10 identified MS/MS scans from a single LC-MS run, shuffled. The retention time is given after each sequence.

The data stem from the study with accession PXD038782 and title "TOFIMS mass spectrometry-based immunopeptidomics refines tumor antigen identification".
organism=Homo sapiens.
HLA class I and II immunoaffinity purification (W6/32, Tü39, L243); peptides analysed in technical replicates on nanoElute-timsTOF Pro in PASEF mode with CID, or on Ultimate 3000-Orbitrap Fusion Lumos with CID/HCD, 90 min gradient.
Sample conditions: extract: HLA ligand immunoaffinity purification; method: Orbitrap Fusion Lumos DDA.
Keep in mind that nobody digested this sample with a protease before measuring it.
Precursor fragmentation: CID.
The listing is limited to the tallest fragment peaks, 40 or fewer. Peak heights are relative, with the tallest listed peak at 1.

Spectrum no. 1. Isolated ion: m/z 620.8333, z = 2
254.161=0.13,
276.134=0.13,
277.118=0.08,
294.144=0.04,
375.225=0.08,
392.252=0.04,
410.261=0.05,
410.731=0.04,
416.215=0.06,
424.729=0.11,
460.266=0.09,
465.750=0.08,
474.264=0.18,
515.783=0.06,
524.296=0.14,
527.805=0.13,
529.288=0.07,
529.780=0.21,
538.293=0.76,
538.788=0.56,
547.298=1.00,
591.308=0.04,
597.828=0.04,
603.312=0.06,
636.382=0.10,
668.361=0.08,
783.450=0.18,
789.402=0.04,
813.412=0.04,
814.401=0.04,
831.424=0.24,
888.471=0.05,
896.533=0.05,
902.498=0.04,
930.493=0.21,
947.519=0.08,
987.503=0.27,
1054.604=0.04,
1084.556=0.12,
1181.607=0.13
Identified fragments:
ion	m/z
y2 +QF	294.144
y8	987.503
y9 +P	1084.556
b2 +RP	254.161
b3 +R	410.261
b7 2+	424.729
b8 +V	947.519
b8 2+	474.264
b9 2+ +Q	538.293
y2-H2O	276.134
y2-NH3	277.118
b3-H2O	392.252
b6-NH3	668.361
b7-NH3	831.424
b7-NH3 2+	416.215
b8-NH3	930.493
b8-NH3 2+	465.750
b9-H2O 2+	529.288
b9-NH3 2+	529.780
Leading candidate: RPRGFAYVQF
Assignment confidence: 99%
Competing matches: none
Eluted at 48.3 min

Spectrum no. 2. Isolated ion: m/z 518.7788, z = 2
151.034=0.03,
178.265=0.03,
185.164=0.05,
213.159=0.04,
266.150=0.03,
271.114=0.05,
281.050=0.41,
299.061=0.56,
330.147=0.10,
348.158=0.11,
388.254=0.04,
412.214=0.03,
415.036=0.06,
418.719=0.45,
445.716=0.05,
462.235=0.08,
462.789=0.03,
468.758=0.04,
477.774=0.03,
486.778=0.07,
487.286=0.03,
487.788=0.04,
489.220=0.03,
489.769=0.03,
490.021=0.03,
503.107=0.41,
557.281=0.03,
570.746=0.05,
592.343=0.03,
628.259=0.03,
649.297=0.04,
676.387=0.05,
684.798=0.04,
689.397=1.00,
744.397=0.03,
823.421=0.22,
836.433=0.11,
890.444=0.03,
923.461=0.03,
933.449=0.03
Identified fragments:
ion	m/z
y3 +IQK	388.254
y5 +GF	592.343
y6 +P	689.397
y7 +M[Oxidation]	836.433
y7 2+	418.719
y8 +S	923.461
y8 2+	462.235
b3 +LSM[Oxidation]	348.158
b6 +PGF	649.297
b8 +IQ	890.444
b3-H2O	330.147
precursor-CH4SO 2+	486.778
Leading candidate: LSM[Oxidation]PGFIQK
Assignment confidence: 99%
Competing matches: none
Eluted at 37.6 min

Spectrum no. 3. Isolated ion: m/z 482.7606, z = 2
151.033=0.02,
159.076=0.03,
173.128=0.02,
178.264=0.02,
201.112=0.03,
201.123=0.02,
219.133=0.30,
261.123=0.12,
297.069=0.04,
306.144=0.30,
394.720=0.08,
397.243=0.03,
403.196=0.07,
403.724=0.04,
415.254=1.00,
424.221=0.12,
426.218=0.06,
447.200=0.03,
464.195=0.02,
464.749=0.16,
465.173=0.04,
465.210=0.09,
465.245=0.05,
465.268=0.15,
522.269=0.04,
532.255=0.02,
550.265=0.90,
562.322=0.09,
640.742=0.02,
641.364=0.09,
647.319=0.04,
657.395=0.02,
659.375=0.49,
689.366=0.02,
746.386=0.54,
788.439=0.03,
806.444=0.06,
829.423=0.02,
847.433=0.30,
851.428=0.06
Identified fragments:
ion	m/z
y2 +TV	219.133
y4 +PV	415.254
y5 +F	562.322
y6 +P	659.375
y7 +F	806.444
b2 +SA	159.076
b3 +F	306.144
b4 +P	403.196
b5 +F	550.265
b6 +P	647.319
b7 +V	746.386
b8 +T	847.433
y2-H2O	201.123
y4-H2O	397.243
y6-H2O	641.364
y7-H2O	788.439
b5-H2O	532.255
b8-H2O	829.423
a5	522.269
Leading candidate: SAFPFPVTV
Assignment confidence: 99%
Competing matches: none
Eluted at 82.9 min

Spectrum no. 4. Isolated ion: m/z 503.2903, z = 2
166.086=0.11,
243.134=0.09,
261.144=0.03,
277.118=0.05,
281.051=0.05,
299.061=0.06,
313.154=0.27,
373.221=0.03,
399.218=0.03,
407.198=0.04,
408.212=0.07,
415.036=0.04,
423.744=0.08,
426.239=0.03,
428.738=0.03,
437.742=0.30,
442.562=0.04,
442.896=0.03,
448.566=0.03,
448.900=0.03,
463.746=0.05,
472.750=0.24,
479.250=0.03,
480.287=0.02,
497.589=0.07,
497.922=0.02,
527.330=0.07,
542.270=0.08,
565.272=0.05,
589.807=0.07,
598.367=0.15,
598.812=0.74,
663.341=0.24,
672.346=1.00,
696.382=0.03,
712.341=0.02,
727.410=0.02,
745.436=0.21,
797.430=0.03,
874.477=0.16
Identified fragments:
ion	m/z
y2 +EL	261.144
y3 +F	408.212
y4 +A	479.250
b5	527.330
b6 +A	598.367
b7 +F	745.436
b7 2+	373.221
b8 +E	874.477
b8 2+	437.742
y2-H2O	243.134
b8-H2O 2+	428.738
Leading candidate: VRSALAFEL
Assignment confidence: 99%
Competing matches: none
Another precursor seems to contribute: RYSSAFTNRIFF/3 at m/z 503.59, with y1 166.086, y2 313.154, y3 426.239, b5 565.272, y5 696.382, b6 712.341, y6 797.430
Eluted at 58.7 min

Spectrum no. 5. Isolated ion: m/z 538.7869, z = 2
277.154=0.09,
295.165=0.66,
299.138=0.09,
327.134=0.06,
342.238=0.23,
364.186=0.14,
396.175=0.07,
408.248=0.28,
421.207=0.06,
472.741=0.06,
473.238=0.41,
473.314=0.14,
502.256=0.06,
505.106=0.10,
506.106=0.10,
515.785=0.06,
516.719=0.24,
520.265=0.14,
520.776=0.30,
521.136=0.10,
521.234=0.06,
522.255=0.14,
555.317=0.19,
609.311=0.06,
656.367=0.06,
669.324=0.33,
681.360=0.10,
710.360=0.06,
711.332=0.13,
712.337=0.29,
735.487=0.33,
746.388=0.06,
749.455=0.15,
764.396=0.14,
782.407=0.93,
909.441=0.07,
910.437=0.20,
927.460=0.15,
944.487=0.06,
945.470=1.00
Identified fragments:
ion	m/z
y2 +YL	295.165
y3 +L	408.248
y4 +F	555.317
y5 +T	656.367
b2 +IY	277.154
b4 +GS	421.207
b5 +T	522.255
b6 +F	669.324
b7 +L	782.407
b8 +Y	945.470
b7-H2O	764.396
b8-H2O	927.460
Leading candidate: IYGSTFLYL
Assignment confidence: 99%
Competing matches: none
Eluted at 83.8 min

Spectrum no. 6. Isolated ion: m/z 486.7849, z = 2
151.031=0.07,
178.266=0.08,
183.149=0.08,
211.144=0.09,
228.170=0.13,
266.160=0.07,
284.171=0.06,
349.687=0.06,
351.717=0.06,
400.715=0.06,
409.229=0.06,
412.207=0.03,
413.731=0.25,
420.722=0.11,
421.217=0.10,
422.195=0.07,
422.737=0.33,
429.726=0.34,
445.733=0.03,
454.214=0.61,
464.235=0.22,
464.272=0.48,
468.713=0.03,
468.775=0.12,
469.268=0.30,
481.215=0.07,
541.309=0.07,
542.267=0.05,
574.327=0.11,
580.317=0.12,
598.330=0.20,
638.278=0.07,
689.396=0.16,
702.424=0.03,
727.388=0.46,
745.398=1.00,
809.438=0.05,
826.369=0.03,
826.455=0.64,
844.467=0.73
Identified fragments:
ion	m/z
y2 +HK	284.171
y5 +GTV	541.309
y6 +G	598.330
y7 +F	745.398
y8 +V	844.467
y8 2+	422.737
b2 +KV	228.170
b7	689.396
b8 +H	826.455
b8 2+	413.731
y2-H2O	266.160
y6-H2O	580.317
y7-H2O	727.388
b2-NH3	211.144
Leading candidate: KVFGGTVHK
Assignment confidence: 99%
Competing matches: none
Eluted at 14.7 min

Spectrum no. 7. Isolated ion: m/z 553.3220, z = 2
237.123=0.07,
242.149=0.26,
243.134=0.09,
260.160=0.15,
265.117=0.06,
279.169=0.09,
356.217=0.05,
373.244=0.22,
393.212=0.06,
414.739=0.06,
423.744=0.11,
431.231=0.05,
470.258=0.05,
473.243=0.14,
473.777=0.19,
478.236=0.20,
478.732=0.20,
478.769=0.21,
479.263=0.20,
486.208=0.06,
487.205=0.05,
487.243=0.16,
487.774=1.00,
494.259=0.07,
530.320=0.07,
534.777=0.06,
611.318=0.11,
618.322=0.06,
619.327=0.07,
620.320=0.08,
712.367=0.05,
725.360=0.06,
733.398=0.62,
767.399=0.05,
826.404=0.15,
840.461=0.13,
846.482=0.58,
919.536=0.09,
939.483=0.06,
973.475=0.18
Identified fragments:
ion	m/z
y2 +QL	260.160
y3 +L	373.244
y7	919.536
b5	620.320
b6 +I	733.398
b7 +L	846.482
b7 2+	423.744
b8 2+ +Q	487.774
y2-H2O	242.149
y2-NH3	243.134
y3-NH3	356.217
b7-H2O 2+	414.739
b8-H2O 2+	478.769
b8-NH3 2+	479.263
Leading candidate: SVNRYILQL
Assignment confidence: 99%
Competing matches: none
Another precursor seems to contribute: TYKAFNTFI/2 at m/z 552.79, with b2 265.117, y2 279.169, b3 393.212, y4 494.259, b5 611.318, y6 712.367, b6 725.360, b7 826.404, y7 840.461, b8 973.475
Eluted at 58.1 min

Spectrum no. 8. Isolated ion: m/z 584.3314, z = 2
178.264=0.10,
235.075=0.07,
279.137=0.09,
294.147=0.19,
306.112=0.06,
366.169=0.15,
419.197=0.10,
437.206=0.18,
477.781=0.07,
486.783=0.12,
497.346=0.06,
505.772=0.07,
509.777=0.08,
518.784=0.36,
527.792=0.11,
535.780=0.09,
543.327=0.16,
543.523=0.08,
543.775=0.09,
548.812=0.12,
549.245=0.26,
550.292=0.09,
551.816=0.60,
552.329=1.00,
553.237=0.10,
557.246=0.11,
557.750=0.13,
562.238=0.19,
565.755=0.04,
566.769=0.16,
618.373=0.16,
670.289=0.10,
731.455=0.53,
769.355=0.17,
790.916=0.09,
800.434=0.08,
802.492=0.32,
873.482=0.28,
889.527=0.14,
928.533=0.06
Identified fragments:
ion	m/z
y2 +M[Oxidation]L	279.137
y3 +S	366.169
y4 +A	437.206
y5 +I	550.292
y7 +HL	800.434
y8 +K	928.533
y10 2+ +PA	548.812
b6	618.373
b7 +I	731.455
b8 +A	802.492
b9 +S	889.527
b10 2+ +M[Oxidation]	518.784
y4-H2O	419.197
b10-H2O 2+	509.777
precursor-CH4SO 2+	552.329
internal ASM[Oxidation]	306.112
Leading candidate: APAKHLIASM[Oxidation]L
Assignment confidence: 99%
Competing matches: none
Eluted at 32.9 min

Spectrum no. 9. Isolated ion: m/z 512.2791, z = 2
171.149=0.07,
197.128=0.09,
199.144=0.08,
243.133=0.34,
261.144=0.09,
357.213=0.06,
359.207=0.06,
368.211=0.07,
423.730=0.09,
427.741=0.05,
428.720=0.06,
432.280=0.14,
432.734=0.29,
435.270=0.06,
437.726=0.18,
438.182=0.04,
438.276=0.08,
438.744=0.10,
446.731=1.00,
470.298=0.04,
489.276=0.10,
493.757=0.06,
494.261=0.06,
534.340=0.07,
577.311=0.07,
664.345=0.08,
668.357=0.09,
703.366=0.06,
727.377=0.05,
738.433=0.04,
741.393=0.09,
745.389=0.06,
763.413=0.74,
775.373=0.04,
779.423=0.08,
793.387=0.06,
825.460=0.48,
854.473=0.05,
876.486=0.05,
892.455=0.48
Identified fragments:
ion	m/z
y2 +EL	261.144
y7	779.423
y8 +P	876.486
y8 2+	438.744
b5	577.311
b6 +S	664.345
b7 +V	763.413
b8 +E	892.455
b8 2+	446.731
y2-H2O	243.133
b8-H2O 2+	437.726
Leading candidate: FPKGFSVEL
Assignment confidence: 99%
Competing matches: none
Eluted at 62.5 min

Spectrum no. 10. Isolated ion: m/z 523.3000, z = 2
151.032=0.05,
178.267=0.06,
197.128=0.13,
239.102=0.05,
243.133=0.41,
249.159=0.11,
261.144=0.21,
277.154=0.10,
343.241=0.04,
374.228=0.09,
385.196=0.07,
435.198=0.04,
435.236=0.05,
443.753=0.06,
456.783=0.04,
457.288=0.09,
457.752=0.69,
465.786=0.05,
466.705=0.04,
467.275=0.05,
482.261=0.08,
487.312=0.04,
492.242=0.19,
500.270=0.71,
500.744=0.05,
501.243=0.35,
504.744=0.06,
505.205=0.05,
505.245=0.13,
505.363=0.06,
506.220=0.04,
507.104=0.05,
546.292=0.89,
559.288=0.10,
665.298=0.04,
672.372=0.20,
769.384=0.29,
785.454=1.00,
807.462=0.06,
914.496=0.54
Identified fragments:
ion	m/z
y2 +EI	261.144
y3 +I	374.228
y4 +L	487.312
y8 2+	465.786
b5	559.288
b6 +L	672.372
b7 +I	785.454
b8 +E	914.496
b8 2+	457.752
y2-H2O	243.133
y8-H2O 2+	456.783
Leading candidate: DPKAFLIEI
Assignment confidence: 99%
Competing matches: none
Eluted at 74.3 min